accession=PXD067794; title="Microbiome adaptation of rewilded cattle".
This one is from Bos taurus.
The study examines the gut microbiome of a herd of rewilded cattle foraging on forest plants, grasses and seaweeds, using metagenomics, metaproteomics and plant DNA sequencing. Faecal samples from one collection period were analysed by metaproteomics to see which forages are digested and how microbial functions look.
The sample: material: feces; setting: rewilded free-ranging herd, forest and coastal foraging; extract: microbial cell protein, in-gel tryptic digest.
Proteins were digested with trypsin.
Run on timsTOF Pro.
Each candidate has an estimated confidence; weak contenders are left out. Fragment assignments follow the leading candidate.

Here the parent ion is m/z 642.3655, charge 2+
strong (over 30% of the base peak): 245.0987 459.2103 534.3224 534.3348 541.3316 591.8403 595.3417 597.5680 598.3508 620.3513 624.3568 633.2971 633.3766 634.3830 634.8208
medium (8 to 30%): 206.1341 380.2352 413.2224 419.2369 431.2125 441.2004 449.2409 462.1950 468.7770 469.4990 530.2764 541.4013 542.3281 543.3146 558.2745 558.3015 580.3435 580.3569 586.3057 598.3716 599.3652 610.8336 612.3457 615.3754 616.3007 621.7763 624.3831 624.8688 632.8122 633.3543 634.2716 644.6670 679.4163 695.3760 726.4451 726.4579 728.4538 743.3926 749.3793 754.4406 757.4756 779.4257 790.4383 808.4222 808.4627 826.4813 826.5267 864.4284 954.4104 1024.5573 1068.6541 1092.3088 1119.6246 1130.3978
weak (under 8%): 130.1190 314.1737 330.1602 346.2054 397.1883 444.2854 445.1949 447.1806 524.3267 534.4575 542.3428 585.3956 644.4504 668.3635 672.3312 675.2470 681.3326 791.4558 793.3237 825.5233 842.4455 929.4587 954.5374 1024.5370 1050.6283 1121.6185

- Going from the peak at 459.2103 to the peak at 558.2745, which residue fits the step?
  The separation is 99.0642, consistent with valine (V) at residue mass 99.0684.

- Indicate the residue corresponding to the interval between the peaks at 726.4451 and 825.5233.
  Subtraction gives 99.0782, which matches the residue mass of valine (V) (99.0684).

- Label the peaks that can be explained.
  444.2854: y4
541.3316: y5
598.3508: y6
726.4451: y7
825.5233: y8
534.3224: y10^2+
591.8403: y11^2+
330.1602: b3
459.2103: b4
558.2745: b5
743.3926: b7
1024.5370: b10
580.3435: y6-H2O
468.7770: y9-H2O^2+
1050.6283: y10-NH3
441.2004: b4-H2O
668.3635: b6-H2O
1119.6246: b11-H2O
431.2125: a4
530.2764: a5
633.3543: precursor-H2O^2+

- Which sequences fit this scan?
  TDLEVKGPPSIK
Confidence: 99%
Also possible: n/a

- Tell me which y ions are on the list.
  y4, y5, y6, y7, y8, y10 and y11.

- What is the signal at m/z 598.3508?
  At m/z 598.3508 the ion is y6, which denotes the last 6 residues (GPPSIK), charge 1+.

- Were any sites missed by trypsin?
  1 (after K6).